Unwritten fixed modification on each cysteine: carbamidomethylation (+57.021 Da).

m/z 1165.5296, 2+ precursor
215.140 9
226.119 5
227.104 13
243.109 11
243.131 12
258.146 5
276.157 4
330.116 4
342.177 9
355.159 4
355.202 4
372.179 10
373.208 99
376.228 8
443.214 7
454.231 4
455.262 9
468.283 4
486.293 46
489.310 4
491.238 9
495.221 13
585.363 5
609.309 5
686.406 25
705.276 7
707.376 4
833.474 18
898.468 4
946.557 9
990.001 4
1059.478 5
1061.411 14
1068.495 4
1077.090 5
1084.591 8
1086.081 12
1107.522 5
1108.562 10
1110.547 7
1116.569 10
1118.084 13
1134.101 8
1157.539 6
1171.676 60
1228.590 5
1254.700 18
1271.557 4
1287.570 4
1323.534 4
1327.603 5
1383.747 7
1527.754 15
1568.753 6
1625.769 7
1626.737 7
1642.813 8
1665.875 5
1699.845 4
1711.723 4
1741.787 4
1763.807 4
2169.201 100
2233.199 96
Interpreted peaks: y2 +EK 276.157, y3 +P 373.208, y4 +L 486.293, y5 +V 585.363, y6 +T 686.406, y7 +F 833.474, y8 +L 946.557, y10 +PQ 1171.676, y13 +SET(+79.97) 1568.753, y14 +G 1625.769, b2 +IE 243.131, b3 +E 372.179, b4 +A 443.214, b6 +M(+15.99)D 705.276, y2-H2O 258.146, y3-H2O 355.202, y4-H2O 468.283, y11-H3PO4 1254.700, y12-H3PO4 1383.747, y15-H3PO4 1642.813, b10-H3PO4 1061.411, a2 215.140, int. PQ 226.119, int. PE 227.104
Peptide matches:
- IEEAM(+15.99)DGSET(+79.97)PQLFTVLPEK [probable]
Calculated monoisotopic mass: 2329.0437 Da | Precursor mass error: +0.4 ppm | Cleavages seen: 13 of 19 | Precursor neutral mass: 2329.045 Da | Stretches of unproven order: I1-E2, M5-D6, S8-T10, P11-Q12, E19-K20

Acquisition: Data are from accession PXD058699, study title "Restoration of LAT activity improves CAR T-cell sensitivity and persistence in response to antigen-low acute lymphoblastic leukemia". Taxonomy: Homo sapiens. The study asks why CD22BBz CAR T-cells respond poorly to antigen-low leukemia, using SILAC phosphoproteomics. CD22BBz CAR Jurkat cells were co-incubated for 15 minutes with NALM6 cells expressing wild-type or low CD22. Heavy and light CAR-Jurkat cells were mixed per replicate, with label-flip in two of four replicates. Digestion: trypsin. Acquired on Q Exactive HF-X. The peak lists were processed by MaxQuant, which moves fragments of known charge to their 1+ m/z.